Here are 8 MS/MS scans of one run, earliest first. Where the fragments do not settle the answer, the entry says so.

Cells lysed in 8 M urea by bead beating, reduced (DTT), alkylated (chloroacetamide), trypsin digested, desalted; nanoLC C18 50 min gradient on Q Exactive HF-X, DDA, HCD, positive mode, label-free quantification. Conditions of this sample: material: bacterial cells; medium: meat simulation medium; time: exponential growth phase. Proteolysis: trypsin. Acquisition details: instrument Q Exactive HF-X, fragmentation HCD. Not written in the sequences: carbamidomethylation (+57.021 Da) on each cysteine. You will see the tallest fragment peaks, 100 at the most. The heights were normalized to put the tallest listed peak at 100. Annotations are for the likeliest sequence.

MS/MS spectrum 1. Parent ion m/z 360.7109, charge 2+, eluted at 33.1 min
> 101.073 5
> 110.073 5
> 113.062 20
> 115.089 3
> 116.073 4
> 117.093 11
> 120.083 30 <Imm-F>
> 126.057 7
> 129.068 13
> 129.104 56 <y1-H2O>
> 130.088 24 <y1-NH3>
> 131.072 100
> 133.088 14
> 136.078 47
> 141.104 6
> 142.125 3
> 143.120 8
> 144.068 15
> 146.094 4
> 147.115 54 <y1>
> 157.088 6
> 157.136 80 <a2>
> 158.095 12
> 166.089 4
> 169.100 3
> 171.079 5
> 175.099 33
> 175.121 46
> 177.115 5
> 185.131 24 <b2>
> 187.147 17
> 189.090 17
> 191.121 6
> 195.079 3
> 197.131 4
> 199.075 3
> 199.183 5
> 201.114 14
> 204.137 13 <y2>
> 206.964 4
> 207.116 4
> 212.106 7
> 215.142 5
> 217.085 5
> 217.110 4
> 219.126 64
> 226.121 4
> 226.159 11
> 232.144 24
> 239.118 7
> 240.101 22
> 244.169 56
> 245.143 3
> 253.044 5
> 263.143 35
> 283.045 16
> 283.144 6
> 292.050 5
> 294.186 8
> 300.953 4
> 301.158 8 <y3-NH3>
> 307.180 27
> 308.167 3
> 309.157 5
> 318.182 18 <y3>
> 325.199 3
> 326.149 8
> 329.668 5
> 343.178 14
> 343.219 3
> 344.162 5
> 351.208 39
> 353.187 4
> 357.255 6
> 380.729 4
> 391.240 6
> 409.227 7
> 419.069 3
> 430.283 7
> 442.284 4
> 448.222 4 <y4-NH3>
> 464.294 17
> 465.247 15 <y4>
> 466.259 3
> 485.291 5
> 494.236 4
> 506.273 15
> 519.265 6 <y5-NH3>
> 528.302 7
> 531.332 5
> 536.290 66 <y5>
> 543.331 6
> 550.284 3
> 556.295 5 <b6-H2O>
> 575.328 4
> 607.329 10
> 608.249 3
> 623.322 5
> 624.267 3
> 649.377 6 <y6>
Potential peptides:
#1 ALAFNGK	95%

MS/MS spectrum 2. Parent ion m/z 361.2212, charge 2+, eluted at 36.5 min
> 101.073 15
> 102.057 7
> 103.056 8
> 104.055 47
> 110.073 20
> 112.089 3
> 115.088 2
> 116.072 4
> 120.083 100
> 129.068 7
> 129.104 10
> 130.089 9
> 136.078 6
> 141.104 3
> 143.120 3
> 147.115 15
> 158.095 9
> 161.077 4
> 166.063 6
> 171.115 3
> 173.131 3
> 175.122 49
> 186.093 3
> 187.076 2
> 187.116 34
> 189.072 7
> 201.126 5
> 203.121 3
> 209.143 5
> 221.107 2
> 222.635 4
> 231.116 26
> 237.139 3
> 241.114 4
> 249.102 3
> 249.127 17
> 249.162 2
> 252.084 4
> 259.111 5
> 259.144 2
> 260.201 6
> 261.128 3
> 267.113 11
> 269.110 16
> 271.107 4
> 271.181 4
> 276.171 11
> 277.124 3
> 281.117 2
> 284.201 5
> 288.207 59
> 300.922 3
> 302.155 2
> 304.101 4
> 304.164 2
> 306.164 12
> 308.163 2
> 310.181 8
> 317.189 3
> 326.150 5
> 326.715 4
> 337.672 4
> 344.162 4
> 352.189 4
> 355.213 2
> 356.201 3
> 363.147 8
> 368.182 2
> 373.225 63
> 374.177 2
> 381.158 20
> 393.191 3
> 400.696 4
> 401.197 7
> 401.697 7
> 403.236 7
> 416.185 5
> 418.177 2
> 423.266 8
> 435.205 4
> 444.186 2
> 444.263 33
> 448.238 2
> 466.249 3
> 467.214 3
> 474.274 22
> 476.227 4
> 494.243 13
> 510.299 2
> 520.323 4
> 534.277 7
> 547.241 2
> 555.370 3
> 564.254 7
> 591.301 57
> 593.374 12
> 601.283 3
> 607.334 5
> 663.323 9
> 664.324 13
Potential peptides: unassigned

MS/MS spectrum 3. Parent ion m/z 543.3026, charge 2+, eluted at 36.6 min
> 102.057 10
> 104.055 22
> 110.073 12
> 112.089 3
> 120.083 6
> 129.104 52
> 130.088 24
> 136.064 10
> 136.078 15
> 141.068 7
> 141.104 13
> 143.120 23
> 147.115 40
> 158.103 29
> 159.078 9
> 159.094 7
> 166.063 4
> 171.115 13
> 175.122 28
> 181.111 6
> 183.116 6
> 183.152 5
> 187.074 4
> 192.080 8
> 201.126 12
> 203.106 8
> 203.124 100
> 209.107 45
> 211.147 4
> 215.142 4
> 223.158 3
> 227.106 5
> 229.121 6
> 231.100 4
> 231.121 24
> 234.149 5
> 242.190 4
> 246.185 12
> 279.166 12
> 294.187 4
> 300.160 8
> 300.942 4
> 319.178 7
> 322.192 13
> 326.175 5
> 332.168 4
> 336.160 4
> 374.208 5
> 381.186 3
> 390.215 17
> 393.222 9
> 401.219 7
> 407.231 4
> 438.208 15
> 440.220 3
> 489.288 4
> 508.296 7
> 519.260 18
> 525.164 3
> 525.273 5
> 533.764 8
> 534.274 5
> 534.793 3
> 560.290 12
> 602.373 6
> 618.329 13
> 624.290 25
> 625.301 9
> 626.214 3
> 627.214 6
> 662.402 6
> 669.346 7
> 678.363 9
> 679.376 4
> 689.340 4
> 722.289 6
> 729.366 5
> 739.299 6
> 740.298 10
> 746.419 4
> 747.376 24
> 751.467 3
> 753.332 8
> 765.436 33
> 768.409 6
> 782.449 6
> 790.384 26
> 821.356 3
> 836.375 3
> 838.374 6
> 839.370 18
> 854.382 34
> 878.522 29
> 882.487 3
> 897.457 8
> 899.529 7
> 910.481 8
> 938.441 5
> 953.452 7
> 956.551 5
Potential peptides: no confident match

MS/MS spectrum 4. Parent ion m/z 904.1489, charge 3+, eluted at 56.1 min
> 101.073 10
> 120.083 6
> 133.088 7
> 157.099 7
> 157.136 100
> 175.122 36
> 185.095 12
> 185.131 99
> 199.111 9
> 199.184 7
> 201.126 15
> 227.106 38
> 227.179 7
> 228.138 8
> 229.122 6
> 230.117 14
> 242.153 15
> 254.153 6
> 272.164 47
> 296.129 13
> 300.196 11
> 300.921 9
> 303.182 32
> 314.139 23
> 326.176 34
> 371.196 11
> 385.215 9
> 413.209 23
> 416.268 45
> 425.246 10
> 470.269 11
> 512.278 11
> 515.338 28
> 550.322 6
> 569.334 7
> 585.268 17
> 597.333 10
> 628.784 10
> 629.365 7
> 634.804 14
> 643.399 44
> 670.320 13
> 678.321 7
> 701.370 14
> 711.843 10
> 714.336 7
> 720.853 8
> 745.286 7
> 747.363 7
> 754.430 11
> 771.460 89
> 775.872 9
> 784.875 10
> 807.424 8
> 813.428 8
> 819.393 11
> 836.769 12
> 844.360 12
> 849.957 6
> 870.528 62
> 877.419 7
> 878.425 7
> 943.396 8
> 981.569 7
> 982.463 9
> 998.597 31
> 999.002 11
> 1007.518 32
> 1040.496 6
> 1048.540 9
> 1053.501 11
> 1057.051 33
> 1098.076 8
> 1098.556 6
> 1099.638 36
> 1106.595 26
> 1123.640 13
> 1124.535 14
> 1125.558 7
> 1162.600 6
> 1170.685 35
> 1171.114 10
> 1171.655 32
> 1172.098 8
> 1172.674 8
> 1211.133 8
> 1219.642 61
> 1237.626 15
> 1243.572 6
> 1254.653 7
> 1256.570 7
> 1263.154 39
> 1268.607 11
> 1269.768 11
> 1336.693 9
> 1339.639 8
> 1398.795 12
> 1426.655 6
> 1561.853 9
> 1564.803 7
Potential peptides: no peptide assigned

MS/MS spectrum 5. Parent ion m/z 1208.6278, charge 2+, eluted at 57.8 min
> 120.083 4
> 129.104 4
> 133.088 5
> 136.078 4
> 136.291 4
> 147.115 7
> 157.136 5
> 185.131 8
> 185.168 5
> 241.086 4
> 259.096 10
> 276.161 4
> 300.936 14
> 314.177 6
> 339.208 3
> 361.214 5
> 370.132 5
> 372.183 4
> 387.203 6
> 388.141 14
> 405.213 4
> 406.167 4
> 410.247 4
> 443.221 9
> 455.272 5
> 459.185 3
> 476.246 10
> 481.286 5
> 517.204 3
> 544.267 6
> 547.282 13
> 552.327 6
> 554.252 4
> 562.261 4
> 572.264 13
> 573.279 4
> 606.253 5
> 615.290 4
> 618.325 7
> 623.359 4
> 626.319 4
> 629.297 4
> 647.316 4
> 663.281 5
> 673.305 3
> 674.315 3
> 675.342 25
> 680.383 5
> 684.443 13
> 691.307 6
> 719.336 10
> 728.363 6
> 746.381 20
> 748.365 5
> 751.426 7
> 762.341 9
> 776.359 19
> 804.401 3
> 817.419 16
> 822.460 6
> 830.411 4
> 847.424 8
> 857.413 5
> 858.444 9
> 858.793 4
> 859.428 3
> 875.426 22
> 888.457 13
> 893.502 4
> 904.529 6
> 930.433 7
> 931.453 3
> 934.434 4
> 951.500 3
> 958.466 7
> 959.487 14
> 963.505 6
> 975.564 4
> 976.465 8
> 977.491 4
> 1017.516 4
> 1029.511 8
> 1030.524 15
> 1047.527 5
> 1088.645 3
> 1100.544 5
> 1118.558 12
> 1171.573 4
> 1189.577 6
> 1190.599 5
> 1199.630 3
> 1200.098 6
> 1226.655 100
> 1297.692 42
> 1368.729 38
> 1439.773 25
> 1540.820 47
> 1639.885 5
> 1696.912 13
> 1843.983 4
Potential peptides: not identified

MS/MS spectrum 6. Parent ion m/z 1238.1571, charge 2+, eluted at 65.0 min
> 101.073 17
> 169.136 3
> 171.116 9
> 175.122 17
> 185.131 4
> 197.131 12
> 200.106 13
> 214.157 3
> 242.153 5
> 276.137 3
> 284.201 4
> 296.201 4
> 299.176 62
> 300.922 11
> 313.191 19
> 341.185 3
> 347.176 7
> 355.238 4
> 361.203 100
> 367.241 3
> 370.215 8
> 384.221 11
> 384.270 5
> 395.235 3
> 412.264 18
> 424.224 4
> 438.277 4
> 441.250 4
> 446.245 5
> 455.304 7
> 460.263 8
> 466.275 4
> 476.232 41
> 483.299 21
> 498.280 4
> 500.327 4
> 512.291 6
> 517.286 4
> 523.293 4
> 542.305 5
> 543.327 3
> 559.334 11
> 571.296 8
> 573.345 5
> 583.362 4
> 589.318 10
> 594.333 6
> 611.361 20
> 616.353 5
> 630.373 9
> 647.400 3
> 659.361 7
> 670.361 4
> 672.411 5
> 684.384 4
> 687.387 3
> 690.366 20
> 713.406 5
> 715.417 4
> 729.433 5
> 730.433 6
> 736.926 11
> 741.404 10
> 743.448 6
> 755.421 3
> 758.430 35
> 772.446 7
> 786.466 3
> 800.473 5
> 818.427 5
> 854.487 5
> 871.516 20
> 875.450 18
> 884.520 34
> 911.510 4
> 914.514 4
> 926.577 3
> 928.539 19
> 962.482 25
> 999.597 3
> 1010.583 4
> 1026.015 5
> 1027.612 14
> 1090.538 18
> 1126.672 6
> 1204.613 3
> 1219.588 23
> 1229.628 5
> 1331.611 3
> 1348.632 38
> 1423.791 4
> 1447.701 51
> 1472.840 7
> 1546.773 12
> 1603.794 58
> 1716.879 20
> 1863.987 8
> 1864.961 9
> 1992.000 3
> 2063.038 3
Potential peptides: not identified

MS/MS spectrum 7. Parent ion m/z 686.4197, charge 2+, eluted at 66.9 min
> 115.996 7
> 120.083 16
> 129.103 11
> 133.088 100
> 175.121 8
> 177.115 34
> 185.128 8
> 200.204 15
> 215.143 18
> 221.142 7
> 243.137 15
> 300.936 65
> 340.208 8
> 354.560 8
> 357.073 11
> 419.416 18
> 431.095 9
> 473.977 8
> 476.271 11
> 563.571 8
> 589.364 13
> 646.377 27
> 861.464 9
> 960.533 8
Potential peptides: none found

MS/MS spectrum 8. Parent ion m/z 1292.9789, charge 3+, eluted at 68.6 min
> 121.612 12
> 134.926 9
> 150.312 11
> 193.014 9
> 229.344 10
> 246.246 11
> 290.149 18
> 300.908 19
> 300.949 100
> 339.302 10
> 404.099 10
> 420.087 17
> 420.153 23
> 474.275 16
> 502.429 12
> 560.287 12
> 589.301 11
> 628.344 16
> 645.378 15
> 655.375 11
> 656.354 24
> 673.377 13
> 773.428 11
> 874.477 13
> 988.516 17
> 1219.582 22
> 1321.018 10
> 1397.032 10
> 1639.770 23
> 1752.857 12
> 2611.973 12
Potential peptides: no reliable match